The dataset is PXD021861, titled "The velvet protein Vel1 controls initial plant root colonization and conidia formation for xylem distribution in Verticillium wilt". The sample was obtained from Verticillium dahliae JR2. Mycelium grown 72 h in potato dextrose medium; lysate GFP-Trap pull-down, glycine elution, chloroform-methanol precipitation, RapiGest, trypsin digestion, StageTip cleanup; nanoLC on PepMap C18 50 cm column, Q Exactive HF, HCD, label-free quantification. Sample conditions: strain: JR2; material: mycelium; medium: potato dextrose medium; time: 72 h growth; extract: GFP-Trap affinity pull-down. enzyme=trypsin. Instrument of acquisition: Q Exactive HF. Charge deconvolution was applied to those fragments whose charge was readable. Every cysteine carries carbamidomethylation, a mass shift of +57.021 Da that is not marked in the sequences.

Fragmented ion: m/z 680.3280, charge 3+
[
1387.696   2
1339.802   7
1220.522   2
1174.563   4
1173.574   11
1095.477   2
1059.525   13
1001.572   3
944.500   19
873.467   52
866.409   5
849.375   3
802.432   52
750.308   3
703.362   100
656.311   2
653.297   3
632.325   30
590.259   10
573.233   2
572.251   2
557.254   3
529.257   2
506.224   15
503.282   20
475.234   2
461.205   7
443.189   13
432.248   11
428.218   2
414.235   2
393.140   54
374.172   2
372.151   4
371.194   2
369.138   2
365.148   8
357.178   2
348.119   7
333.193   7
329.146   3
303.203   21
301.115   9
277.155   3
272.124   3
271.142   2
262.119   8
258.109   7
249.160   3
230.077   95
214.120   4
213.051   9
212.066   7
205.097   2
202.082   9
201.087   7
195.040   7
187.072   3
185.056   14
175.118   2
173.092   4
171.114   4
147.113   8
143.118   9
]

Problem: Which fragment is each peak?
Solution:
* 143.118 = internal-AV-CO
* 147.113 = y1
* 171.114 = internal-AV
* 173.092 = internal-AE-CO
* 187.072 = internal-DA
* 201.087 = internal-AE
* 202.082 = a2
* 205.097 = internal-FG
* 212.066 = b2-H2O
* 213.051 = b2-NH3
* 214.120 = internal-VN
* 230.077 = b2
* 249.160 = internal-YL-CO
* 258.109 = internal-DAA
* 262.119 = internal-FGG
* 271.142 = internal-GVN
* 272.124 = internal-AEA
* 277.155 = internal-YL
* 301.115 = internal-NDA
* 303.203 = y3
* 329.146 = internal-VND
* 357.178 = internal-DAAV
* 365.148 = a3
* 371.194 = internal-AVAE
* 372.151 = internal-NDAA
* 393.140 = b3
* 414.235 = y4-H2O
* 432.248 = y4
* 503.282 = y5
* 506.224 = b4
* 632.325 = y6
* 653.297 = b5
* 703.362 = y7
* 750.308 = b7-NH3
* 802.432 = y8
* 849.375 = b8-NH3
* 866.409 = b8
* 873.467 = y9
* 944.500 = y10
* 1059.525 = y11
* 1095.477 = b10
* 1173.574 = y12
* 1220.522 = b12-NH3

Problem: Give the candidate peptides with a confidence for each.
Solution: DNYLFGGVNDAAVAEAEGVK (confident)

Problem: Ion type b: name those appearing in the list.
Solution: b2, b3, b4, b5, b8 and b10.